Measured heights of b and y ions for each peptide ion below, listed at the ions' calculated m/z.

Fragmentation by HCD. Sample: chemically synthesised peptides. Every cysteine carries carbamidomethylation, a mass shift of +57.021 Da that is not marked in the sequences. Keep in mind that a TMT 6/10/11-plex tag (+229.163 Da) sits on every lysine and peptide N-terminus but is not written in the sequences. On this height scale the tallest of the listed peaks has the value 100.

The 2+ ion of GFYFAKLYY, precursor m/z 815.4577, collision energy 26
287.192 <5> "b1"
434.260 <14> "b2"
586.847 <34> "b6^2+"
597.323 <11> "b3"
643.389 <58> "b7^2+"
724.921 <100> "b8^2+"
744.392 <10> "b4"
886.524 <15> "y5"
1033.592 <9> "y6"
1196.655 <12> "y7"
1343.724 <4> "y8"

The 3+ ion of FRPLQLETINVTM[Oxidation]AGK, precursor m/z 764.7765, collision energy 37
326.189 <3> "y4^2+"
372.242 <1> "b4^2+"
376.276 <13> "y1"
376.712 <4> "y5^2+"
377.239 <1> "b1"
433.297 <40> "y2"
436.271 <7> "b5^2+"
492.813 <5> "b6^2+"
504.334 <49> "y3"
533.340 <4> "b2"
557.335 <37> "b7^2+"
607.858 <63> "b8^2+"
651.370 <13> "y4"
664.400 <35> "b9^2+"
721.422 <100> "b10^2+"
752.417 <18> "y5"
770.956 <19> "b11^2+"
821.480 <8> "b12^2+"
851.486 <4> "y6"
871.535 <4> "b5"
894.998 <1> "b13^2+"
965.529 <5> "y7"
984.619 <2> "b6"
1113.662 <9> "b7"
1179.661 <1> "y9"
1214.709 <12> "b8"
1327.794 <5> "b9"
1441.836 <9> "b10"
1540.905 <2> "b11"

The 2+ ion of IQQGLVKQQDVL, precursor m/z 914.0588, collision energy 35
231.170 <2> "y2"
343.254 <21> "b1"
471.313 <14> "b2"
599.371 <11> "b3"
613.405 <12> "b7^2+"
656.393 <8> "b4"
677.435 <13> "b8^2+"
741.464 <15> "b9^2+"
769.477 <14> "b5"
798.977 <100> "b10^2+"
848.512 <19> "b11^2+"
868.545 <12> "b6"
959.572 <13> "y6"
1058.641 <6> "y7"
1171.725 <3> "y8"
1225.803 <2> "b7"
1228.746 <10> "y9"
1356.805 <5> "y10"
1484.863 <7> "y11"

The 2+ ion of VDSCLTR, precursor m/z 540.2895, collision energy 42
175.119 <100> "y1"
276.167 <15> "y2"
329.239 <15> "b1"
389.251 <6> "y3"
444.266 <46> "b2"
531.298 <38> "b3"
549.281 <3> "y4"
636.313 <86> "y5"
691.328 <63> "b4"
751.340 <23> "y6"
804.412 <17> "b5"

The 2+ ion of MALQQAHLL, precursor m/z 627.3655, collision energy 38
245.186 <5> "y2"
361.211 <10> "b1"
382.245 <17> "y3"
432.248 <28> "b2"
453.282 <2> "y4"
505.276 <37> "b7^2+"
545.332 <47> "b3"
561.818 <3> "b8^2+"
581.341 <1> "y5"
673.390 <53> "b4"
801.449 <64> "b5"
872.486 <100> "b6"
1009.545 <2> "b7"

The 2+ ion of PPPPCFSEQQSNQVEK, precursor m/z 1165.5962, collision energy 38
327.223 <52> "b1"
376.276 <100> "y1"
424.276 <27> "b2"
505.318 <68> "y2"
521.328 <4> "b3"
604.387 <38> "y3"
732.445 <18> "y4"
778.412 <14> "b5"
846.488 <16> "y5"
905.436 <7> "y13^2+"
925.480 <13> "b6"
933.520 <35> "y6"
953.962 <27> "y14^2+"
1002.488 <15> "y15^2+"
1012.512 <9> "b7"
1061.579 <15> "y7"
1141.555 <14> "b8"
1189.637 <12> "y8"
1269.614 <9> "b9"
1318.680 <4> "y9"
1397.672 <5> "b10"
1405.712 <7> "y10"
1552.781 <6> "y11"
1809.864 <7> "y13"
1906.917 <6> "y14"

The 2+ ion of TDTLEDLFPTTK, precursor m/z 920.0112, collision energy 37
331.218 <10> "b1"
376.276 <25> "y1"
446.245 <48> "b2"
477.323 <20> "y2"
547.292 <23> "b3"
578.371 <6> "y3"
660.377 <16> "b4"
675.424 <100> "y4"
789.419 <16> "b5"
822.492 <24> "y5"
904.446 <84> "b6"
935.576 <16> "y6"
1017.530 <35> "b7"
1050.603 <7> "y7"
1164.599 <25> "b8"
1179.646 <5> "y8"
1292.730 <3> "y9"
1362.699 <1> "b10"
1393.778 <4> "y10"
1508.805 <2> "y11"

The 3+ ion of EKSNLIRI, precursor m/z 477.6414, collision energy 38
132.102 <4> "y1"
288.203 <7> "y2"
358.739 <7> "b2^2+"
359.213 <7> "b1"
401.287 <4> "y3"
402.255 <8> "b3^2+"
459.276 <100> "b4^2+"
514.371 <3> "y4"
515.818 <91> "b5^2+"
536.856 <10> "y7^2+"
572.361 <39> "b6^2+"
715.446 <4> "y6"
803.503 <1> "b3"
917.546 <2> "b4"